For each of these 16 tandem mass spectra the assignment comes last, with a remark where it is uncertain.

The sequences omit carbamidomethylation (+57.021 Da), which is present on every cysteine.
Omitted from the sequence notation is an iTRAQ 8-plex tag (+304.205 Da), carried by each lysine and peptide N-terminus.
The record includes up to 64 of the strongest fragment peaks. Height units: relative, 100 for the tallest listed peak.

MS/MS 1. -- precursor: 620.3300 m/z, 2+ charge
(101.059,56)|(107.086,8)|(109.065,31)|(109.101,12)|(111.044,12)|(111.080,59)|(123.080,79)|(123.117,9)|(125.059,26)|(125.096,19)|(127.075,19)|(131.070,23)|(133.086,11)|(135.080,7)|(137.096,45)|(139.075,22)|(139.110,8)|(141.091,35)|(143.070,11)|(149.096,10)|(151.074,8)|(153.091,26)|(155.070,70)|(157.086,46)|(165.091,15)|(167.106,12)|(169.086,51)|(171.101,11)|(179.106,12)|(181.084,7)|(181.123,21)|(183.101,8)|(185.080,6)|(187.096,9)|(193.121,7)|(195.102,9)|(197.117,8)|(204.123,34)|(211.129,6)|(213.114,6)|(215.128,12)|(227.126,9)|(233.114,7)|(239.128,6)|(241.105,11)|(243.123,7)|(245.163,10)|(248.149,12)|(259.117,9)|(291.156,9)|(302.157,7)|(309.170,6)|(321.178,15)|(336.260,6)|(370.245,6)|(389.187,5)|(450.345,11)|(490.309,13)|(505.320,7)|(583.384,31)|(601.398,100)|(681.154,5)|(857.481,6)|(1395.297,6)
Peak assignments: no ion series assigned
Leading candidate: no peptide assigned
Observed mass: 1238.645 Da

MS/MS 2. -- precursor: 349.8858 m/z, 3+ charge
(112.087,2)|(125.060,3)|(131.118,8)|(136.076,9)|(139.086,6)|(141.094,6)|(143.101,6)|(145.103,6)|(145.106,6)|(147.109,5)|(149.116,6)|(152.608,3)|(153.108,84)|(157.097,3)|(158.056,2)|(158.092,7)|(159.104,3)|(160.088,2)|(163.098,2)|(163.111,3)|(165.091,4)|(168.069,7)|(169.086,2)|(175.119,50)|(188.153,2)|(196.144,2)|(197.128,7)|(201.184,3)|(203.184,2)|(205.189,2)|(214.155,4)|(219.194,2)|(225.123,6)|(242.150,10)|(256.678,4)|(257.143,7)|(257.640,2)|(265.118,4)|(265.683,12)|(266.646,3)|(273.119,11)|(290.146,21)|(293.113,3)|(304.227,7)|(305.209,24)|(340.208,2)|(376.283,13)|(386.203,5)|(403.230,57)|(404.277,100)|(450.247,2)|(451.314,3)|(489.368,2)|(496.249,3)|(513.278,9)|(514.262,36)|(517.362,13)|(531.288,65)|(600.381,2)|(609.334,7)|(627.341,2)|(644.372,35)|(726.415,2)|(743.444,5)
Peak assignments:
175.119,y1
290.146,y2
403.230,y3
531.288,y5
644.372,y6
404.277,b1
517.362,b2
158.092,y1-17
273.119,y2-17
386.203,y3-17
513.278,y5-18
514.262,y5-17
257.143,y5-18^2
627.341,y6-17
376.283,a1
489.368,a2
242.150,internal-IGA
112.087,immonium R-17
Leading candidate: VIGALDR (very low, 30%); or VIGADLR (very low, 15%); or something else (low, 55%)
The peaks leave doubt about the order of one residue pair.
Observed mass: 1046.636 Da

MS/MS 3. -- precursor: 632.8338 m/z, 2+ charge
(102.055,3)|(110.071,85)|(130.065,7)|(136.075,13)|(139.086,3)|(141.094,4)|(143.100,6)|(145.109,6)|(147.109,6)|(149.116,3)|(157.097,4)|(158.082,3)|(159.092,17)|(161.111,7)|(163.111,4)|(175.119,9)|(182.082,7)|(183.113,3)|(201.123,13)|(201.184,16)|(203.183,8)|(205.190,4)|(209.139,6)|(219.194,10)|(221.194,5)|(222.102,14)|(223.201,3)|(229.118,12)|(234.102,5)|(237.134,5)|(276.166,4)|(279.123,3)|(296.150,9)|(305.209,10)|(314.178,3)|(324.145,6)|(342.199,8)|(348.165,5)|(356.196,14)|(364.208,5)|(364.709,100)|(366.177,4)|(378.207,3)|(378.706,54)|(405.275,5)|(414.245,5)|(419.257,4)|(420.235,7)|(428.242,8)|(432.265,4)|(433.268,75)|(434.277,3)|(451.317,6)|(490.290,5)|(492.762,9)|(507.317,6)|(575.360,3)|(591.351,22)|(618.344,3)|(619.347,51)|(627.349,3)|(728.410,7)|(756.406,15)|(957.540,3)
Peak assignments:
182.082,y1
433.268,b1
619.347,b2
756.406,b3
428.242,b4^2
492.762,b5^2
405.275,a1
591.351,a2
728.410,a3
201.123,internal-VE-28
209.139,internal-HV-28
229.118,internal-VE
237.134,internal-HV
296.150,internal-WH-28
324.145,internal-WH
348.165,internal-HVE-18
366.177,internal-HVE
102.055,immonium E
110.071,immonium H
136.075,immonium Y
159.092,immonium W
305.209,whole tag
Leading candidate: QWHVEVY (low, 50%); or something else (low, 50%)
Observed mass: 1263.653 Da

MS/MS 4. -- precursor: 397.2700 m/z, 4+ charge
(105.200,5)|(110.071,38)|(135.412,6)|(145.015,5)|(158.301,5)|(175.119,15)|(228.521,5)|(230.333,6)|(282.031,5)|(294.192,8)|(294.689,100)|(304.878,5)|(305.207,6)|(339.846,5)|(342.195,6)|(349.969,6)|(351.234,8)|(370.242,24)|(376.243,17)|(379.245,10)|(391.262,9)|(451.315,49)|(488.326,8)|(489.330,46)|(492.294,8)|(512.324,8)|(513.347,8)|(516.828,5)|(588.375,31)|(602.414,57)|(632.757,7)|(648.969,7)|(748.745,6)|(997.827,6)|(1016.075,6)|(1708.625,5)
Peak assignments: no ion series assigned
Leading candidate: no confident match
Observed mass: 1585.051 Da

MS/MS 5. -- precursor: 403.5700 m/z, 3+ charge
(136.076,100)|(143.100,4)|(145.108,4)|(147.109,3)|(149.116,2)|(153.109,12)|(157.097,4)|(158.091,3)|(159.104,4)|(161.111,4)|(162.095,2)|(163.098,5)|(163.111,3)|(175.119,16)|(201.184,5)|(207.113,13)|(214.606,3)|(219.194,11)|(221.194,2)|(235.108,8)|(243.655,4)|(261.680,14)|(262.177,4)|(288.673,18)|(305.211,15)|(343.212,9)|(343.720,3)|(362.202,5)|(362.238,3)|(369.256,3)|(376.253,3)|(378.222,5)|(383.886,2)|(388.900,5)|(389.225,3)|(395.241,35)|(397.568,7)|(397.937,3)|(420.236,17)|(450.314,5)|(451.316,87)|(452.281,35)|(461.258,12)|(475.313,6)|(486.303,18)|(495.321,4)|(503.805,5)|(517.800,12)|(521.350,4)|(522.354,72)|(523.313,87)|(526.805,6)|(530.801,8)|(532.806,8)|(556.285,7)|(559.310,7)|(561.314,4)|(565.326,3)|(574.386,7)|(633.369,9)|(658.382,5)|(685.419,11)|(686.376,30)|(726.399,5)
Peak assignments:
175.119,y1
486.303,y4
243.655,y4^2
633.369,y5
395.241,y6^2
420.236,b1
288.673,b2^2
461.258,b5^2
517.800,b6^2
158.091,y1-17
559.310,b2-17
397.568,parent-18^3
305.211,whole tag
Leading candidate: DRFPTLR (low, 60%); or something else (low, 40%)
Observed mass: 1207.688 Da

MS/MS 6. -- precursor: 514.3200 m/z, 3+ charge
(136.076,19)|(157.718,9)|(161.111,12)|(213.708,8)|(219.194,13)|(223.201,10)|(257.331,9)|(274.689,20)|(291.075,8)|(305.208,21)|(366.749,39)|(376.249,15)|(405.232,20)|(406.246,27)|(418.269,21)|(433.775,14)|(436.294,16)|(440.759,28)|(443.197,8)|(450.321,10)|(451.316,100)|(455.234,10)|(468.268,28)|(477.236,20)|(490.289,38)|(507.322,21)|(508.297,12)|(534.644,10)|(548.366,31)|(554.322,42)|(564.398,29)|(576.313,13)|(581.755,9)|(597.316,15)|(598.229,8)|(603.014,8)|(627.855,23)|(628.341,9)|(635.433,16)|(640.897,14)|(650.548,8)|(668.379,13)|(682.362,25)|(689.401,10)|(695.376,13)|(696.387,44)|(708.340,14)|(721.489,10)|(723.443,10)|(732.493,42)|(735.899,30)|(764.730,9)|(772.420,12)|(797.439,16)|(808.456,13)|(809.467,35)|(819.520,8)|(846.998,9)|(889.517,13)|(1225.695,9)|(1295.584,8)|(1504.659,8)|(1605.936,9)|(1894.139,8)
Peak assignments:
451.316,y1
564.398,y2
635.433,y3
732.493,y4
366.749,y4^2
597.316,b2
696.387,b3
809.467,b4
668.379,a3
136.076,immonium Y
Leading candidate: EYVLPAIK (fairly high, 90%)
Theoretical neutral mass: 1539.9486 Da; Intensity explained: 30%; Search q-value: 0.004; Observed mass: 1539.938 Da; Order not shown by the fragments: E1-Y2

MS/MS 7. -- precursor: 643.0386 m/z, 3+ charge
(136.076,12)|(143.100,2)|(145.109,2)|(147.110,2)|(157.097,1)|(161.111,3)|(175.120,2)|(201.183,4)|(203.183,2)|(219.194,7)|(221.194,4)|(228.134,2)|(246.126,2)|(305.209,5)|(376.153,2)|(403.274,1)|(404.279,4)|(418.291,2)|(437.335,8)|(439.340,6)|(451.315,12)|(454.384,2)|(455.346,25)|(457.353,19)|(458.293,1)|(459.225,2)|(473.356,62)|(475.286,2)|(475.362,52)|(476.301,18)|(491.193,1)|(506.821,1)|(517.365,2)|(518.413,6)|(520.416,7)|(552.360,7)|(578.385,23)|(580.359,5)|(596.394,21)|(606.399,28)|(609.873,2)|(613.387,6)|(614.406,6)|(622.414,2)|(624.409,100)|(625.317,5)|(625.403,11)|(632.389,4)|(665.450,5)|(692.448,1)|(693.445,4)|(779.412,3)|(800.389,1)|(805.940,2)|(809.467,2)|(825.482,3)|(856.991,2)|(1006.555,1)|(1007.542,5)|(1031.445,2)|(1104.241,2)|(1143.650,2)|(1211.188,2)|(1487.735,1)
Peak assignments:
451.315,y1
580.359,y2
693.445,y3
404.279,b1
517.365,b2
632.389,b3
779.412,b4
1007.542,b6
305.209,whole tag
Leading candidate: VLDM[Oxidation]LDVQLEK (fairly high, 90%)
Theoretical neutral mass: 1926.0957 Da; Intensity explained: 8%; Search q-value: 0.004; Observed mass: 1926.094 Da; Order not shown by the fragments: L5-D6, V7-Q8

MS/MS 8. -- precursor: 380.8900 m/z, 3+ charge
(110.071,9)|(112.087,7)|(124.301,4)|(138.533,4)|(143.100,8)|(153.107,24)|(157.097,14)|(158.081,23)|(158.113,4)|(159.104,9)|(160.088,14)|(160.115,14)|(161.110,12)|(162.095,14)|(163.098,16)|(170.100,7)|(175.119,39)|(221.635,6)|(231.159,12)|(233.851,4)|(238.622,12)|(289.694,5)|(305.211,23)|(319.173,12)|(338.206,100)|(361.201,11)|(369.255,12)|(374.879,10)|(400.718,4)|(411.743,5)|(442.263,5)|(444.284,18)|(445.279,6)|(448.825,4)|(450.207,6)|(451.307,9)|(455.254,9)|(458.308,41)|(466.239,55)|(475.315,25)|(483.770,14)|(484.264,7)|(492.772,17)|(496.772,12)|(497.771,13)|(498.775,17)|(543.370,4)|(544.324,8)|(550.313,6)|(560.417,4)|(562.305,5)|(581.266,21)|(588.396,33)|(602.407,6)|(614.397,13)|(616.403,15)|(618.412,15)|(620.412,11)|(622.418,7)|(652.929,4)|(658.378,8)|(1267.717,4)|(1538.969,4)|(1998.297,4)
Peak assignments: no ion series assigned
Leading candidate: unknown
Observed mass: 1139.648 Da

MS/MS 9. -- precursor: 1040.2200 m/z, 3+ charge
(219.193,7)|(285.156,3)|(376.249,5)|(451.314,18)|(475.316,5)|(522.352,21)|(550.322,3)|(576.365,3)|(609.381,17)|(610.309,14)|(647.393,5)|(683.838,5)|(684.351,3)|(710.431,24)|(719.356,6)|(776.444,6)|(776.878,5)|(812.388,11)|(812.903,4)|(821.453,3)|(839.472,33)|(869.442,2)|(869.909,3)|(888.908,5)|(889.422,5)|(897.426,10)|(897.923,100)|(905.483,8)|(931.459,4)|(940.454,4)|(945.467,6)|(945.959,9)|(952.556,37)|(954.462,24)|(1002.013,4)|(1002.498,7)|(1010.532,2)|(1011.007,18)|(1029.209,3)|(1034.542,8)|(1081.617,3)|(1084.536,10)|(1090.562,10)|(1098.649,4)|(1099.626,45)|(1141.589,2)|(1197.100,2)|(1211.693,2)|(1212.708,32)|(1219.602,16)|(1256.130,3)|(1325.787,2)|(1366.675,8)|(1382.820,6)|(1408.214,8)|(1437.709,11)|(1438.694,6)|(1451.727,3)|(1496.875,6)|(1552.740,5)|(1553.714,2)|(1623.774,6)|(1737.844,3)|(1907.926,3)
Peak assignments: no ion series assigned
Leading candidate: none found
Observed mass: 3117.638 Da

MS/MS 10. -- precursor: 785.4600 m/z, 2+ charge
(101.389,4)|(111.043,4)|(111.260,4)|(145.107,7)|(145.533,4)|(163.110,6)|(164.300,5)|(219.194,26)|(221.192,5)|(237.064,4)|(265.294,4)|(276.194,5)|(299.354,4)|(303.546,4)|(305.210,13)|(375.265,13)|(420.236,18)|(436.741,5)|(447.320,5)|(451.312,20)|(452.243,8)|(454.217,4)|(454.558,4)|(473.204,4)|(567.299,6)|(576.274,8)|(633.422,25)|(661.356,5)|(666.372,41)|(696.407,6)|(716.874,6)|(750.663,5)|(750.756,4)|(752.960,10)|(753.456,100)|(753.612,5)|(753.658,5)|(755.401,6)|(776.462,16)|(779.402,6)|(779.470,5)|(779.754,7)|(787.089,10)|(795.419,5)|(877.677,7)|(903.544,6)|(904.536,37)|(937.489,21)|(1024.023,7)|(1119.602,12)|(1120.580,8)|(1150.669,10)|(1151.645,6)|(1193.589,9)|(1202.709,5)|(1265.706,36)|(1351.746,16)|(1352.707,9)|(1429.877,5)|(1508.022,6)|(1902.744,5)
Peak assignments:
451.312,y1
904.536,y5
1150.669,y7
420.236,b1
567.299,b2
666.372,b3
1119.602,b7
305.210,whole tag
Leading candidate: DFVPNLEK (very low, 25%); or something else (medium, 75%)
Observed mass: 1568.905 Da

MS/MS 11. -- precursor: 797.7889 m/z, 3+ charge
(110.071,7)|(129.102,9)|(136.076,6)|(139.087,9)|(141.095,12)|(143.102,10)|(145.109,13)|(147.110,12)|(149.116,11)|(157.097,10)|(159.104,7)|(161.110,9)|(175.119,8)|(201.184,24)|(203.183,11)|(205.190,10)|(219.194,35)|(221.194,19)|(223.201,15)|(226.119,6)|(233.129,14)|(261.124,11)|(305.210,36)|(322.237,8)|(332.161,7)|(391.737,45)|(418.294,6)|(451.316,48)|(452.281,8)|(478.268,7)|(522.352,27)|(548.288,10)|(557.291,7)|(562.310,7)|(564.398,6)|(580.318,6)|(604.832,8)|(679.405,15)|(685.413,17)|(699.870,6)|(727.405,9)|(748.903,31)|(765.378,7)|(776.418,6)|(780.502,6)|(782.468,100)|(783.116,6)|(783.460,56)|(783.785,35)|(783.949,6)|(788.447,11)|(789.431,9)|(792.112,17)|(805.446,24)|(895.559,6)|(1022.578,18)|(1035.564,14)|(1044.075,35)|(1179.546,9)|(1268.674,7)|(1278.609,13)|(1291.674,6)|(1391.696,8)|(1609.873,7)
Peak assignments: no ion series assigned
Leading candidate: unidentified
Observed mass: 2390.345 Da

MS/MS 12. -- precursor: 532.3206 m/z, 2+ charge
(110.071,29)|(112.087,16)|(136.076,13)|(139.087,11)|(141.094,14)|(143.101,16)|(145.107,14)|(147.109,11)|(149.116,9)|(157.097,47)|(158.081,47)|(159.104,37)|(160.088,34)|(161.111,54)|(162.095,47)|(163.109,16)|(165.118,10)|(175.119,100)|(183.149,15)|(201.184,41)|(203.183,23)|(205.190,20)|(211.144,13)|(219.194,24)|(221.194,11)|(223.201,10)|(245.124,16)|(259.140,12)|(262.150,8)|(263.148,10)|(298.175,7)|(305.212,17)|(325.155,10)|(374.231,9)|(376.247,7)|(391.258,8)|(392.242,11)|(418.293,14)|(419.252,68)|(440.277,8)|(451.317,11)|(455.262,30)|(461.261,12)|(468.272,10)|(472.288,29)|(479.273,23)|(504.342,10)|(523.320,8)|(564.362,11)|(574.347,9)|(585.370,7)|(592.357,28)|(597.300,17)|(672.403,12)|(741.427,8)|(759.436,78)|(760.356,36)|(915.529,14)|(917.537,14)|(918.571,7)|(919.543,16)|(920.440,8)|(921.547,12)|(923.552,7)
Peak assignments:
175.119,y1
262.150,y2
472.288,y4
585.370,y5
672.403,y6
392.242,b1
479.273,b2
592.357,b3
245.124,y2-17
455.262,y4-17
461.261,b2-18
574.347,b3-18
564.362,a3
523.320,parent-18^2
298.175,internal-SLP
112.087,immonium R-17
305.212,whole tag
Leading candidate: SSLPLSR (medium, 75%); or something else (very low, 25%)
Observed mass: 1062.627 Da

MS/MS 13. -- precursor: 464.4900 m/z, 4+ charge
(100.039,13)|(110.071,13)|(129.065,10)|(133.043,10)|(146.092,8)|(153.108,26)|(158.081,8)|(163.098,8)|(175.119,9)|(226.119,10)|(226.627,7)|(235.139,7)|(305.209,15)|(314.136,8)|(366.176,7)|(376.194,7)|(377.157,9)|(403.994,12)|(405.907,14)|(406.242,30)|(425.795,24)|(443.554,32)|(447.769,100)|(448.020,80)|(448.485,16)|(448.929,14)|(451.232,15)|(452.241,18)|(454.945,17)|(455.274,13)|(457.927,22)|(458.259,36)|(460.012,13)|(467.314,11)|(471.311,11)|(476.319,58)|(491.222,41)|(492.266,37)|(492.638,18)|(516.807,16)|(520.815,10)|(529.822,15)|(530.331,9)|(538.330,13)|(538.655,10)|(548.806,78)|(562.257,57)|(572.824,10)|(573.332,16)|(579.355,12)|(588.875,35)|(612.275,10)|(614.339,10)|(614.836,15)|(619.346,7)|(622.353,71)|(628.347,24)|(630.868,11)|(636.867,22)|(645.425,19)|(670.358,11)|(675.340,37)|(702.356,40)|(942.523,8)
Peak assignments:
175.119,y1
492.266,y5^2
548.806,y6^2
702.356,y8^2
452.241,b1
612.275,b2
516.807,y6-64^2
670.358,y8-64^2
133.043,immonium C(cam)
Leading candidate: M[Oxidation]CFLNKM[Oxidation]DR (low, 40%); or something else (low, 60%)
Observed mass: 1853.931 Da

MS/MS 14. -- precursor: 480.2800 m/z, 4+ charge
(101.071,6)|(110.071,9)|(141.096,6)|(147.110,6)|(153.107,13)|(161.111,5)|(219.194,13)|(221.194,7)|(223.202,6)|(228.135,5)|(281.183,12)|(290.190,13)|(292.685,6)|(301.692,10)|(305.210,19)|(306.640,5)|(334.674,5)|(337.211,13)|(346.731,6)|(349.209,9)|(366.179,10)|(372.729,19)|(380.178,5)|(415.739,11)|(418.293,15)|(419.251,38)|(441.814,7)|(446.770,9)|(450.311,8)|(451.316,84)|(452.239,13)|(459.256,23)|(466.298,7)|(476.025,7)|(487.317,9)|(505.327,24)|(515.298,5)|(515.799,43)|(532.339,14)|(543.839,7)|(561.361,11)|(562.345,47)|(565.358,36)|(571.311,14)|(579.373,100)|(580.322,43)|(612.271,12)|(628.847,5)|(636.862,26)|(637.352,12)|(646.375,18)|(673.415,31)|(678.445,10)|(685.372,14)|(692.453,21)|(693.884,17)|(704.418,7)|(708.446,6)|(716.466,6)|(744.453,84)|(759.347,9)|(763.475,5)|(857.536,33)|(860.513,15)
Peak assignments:
451.316,y1
579.373,y2
290.190,y2^2
415.739,y4^2
459.256,y5^2
515.799,y6^2
580.322,y7^2
636.862,y8^2
693.884,y9^2
419.251,b1
532.339,b2
646.375,b3
561.361,y2-18
562.345,y2-17
571.311,y7-18^2
685.372,y9-17^2
476.025,parent-17^4
228.135,internal-LN
101.071,immonium Q
110.071,immonium H
305.210,whole tag
Leading candidate: NLNLELSHNQK (high, 99%)
Theoretical neutral mass: 1917.0893 Da; Intensity explained: 50%; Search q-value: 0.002; Observed mass: 1917.091 Da; Order not shown by the fragments: H8-N9

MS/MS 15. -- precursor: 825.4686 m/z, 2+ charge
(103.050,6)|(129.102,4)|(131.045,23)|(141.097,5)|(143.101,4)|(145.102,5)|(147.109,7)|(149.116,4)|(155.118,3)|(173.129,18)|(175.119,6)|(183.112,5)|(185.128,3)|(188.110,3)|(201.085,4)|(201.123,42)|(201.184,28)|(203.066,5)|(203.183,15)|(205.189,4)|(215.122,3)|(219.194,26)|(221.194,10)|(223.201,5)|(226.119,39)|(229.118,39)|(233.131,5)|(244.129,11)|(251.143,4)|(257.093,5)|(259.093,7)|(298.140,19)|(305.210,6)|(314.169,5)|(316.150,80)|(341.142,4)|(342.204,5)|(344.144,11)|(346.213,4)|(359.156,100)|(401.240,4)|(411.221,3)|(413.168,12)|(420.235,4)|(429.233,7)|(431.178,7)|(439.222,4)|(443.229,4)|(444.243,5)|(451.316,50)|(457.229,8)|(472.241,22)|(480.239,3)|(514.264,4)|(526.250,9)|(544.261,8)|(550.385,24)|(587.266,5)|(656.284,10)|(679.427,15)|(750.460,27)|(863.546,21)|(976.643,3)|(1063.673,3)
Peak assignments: no ion series assigned
Leading candidate: unassigned
Observed mass: 1648.923 Da

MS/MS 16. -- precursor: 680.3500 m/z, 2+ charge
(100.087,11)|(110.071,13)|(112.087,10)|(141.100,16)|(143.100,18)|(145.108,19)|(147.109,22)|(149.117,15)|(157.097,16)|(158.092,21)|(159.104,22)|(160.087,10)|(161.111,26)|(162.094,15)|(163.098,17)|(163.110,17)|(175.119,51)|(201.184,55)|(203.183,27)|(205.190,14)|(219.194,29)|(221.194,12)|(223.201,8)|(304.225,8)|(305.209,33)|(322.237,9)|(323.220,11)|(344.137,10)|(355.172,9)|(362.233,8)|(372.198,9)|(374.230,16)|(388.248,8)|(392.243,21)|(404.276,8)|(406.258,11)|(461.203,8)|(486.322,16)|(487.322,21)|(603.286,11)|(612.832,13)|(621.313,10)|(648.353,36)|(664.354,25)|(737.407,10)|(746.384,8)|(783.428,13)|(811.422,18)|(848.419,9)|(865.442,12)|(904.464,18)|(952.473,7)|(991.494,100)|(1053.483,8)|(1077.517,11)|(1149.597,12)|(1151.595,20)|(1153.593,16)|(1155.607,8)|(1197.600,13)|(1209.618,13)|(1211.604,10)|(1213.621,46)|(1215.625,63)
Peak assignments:
175.119,y1
392.243,b1
664.354,b4
811.422,b5
158.092,y1-17
372.198,y3-64
904.464,y8-64
783.428,a5
648.353,parent-64^2
112.087,immonium R-17
Leading candidate: SGTNFLNM[Oxidation]R (low, 60%); or something else (low, 40%)
Observed mass: 1358.685 Da

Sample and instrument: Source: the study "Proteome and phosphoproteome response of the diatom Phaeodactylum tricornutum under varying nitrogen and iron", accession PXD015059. The sample originates from Phaeodactylum tricornutum. Cleavage enzyme: trypsin. Acquisition instrument: LTQ Orbitrap Velos.